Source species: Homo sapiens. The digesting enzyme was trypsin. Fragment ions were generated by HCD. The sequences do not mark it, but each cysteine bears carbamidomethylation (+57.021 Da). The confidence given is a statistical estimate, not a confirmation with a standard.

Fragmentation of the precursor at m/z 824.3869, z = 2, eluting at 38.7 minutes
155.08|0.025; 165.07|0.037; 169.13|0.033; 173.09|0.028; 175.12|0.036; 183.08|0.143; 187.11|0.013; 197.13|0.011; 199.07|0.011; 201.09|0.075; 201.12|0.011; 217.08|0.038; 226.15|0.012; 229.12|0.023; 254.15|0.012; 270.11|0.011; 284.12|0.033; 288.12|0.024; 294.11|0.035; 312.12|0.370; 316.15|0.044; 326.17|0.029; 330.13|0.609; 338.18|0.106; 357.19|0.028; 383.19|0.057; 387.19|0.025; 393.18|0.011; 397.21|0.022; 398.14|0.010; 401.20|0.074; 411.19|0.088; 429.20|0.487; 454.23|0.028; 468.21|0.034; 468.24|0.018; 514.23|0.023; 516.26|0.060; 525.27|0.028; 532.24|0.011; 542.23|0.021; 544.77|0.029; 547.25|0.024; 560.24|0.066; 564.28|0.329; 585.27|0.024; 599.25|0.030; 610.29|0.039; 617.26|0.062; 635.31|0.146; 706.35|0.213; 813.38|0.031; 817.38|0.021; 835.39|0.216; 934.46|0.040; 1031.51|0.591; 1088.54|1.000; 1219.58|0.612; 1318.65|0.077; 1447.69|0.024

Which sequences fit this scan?
* [Acetyl]-ASEVMGPVEAAPEYR (0.99)

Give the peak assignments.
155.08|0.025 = internal GP; 165.07|0.037 = unknown; 169.13|0.033 = internal PV-CO; 173.09|0.028 = a2; 175.12|0.036 = y1; 183.08|0.143 = b2-H2O; 187.11|0.013 = unknown; 197.13|0.011 = internal PV; 199.07|0.011 = internal SE-H2O; 201.09|0.075 = b2; 201.12|0.011 = internal EV-CO; 217.08|0.038 = internal SE; 226.15|0.012 = unknown; 229.12|0.023 = internal EV; 254.15|0.012 = internal GPV; 270.11|0.011 = unknown; 284.12|0.033 = unknown; 288.12|0.024 = unknown; 294.11|0.035 = unknown; 312.12|0.370 = b3-H2O; 316.15|0.044 = internal SEV; 326.17|0.029 = internal PVE; 330.13|0.609 = b3; 338.18|0.106 = y2; 357.19|0.028 = unknown; 383.19|0.057 = internal GPVE; 387.19|0.025 = unknown; 393.18|0.011 = unknown; 397.21|0.022 = internal PVEA; 398.14|0.010 = unknown; 401.20|0.074 = a4; 411.19|0.088 = b4-H2O; 429.20|0.487 = b4; 454.23|0.028 = unknown; 468.21|0.034 = unknown; 468.24|0.018 = internal PVEAA; 514.23|0.023 = unknown; 516.26|0.060 = y9++; 525.27|0.028 = unknown; 532.24|0.011 = a5; 542.23|0.021 = b5-H2O; 544.77|0.029 = y10++; 547.25|0.024 = y4-NH3; 560.24|0.066 = b5; 564.28|0.329 = y4; 585.27|0.024 = unknown; 599.25|0.030 = b6-H2O; 610.29|0.039 = y11++; 617.26|0.062 = b6; 635.31|0.146 = y5; 706.35|0.213 = y6; 813.38|0.031 = b8; 817.38|0.021 = y7-H2O; 835.39|0.216 = y7; 934.46|0.040 = y8; 1031.51|0.591 = y9; 1088.54|1.000 = y10; 1219.58|0.612 = y11; 1318.65|0.077 = y12; 1447.69|0.024 = y13

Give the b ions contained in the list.
b2, b3, b4, b5, b6 and b8.

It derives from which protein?
U4/U6 small nuclear ribonucleoprotein Prp31 (PRPF31, Q8WWY3), residues 77 to 91.

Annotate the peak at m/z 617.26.
At m/z 617.26: b6, corresponding to the first 6 residues (ASEVMG), charge 1+.